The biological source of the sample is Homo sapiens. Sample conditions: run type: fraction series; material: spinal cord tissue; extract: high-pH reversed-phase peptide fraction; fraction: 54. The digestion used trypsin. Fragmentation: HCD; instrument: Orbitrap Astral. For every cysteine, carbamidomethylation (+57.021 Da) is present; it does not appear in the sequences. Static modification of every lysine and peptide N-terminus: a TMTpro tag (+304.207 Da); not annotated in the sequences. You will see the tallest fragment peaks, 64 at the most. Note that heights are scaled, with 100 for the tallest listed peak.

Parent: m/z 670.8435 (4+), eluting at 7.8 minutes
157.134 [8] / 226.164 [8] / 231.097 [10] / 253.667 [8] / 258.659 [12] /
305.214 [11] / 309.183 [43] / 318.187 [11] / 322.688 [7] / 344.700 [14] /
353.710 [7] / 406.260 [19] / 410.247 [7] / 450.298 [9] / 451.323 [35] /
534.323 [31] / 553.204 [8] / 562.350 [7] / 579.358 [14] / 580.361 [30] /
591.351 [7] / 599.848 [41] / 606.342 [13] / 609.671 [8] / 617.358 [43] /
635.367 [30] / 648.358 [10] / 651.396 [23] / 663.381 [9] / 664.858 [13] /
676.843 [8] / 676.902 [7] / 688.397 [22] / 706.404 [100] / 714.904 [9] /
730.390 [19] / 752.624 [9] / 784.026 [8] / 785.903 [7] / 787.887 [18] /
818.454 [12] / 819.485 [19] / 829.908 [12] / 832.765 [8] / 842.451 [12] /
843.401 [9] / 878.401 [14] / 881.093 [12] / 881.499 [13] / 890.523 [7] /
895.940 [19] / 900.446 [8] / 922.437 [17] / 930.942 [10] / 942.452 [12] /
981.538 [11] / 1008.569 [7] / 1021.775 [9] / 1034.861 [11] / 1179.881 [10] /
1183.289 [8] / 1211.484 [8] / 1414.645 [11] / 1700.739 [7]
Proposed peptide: TQTAIASEDMPNTLTEAEK plus a sodium ion in place of a proton (+21.982 Da), site not determined - high
Protein match: Spectrin beta chain, non-erythrocytic 1 (SPTBN1, Q01082)
Observed mass: 2679.345 Da
Peaks accounted for: [(226.164, "y1²⁺"), (305.214, "whole tag"), (406.260, "b1"), (451.323, "y1"), (534.323, "b2"), (562.350, "y2-H2O"), (580.361, "y2"), (617.358, "b3-H2O"), (635.367, "b3"), (651.396, "y3"), (664.858, "y9²⁺"), (688.397, "b4-H2O"), (706.404, "b4"), (787.887, "y11²⁺"), (819.485, "b5"), (843.401, "y12-H2O²⁺"), (890.523, "b6"), (895.940, "y13²⁺"), (922.437, "y14-H2O²⁺")]